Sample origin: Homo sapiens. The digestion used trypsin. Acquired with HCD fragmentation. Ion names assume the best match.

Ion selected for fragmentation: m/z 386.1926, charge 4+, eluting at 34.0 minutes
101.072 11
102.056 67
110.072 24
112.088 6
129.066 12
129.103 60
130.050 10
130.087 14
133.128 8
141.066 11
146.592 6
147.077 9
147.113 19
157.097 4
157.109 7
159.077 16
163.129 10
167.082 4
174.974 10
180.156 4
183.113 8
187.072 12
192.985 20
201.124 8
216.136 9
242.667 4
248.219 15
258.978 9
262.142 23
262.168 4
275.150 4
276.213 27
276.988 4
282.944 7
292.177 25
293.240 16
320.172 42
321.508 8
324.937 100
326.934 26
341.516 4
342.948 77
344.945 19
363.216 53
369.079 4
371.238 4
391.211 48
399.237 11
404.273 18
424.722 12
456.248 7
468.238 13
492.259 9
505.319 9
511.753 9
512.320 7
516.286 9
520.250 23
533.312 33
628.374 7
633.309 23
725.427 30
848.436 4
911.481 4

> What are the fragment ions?
147.113,y1
262.142,y2
633.309,y5
848.436,y7
424.722,y7^2
468.238,y8^2
511.753,y9^2
320.172,b2
391.211,b3
520.250,b4
341.516,b9^3
129.103,y1-18
130.087,y1-17
292.177,a2
363.216,a3
492.259,a4
102.056,immonium E
112.088,immonium R-17

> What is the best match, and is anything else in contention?
1. RYAESSSKLEEDK - 0.99

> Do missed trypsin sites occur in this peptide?
The number of missed sites is 2: after R1 and K8.

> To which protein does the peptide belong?
Ankycorbin (RAI14, Q9P0K7), residues 868 to 880.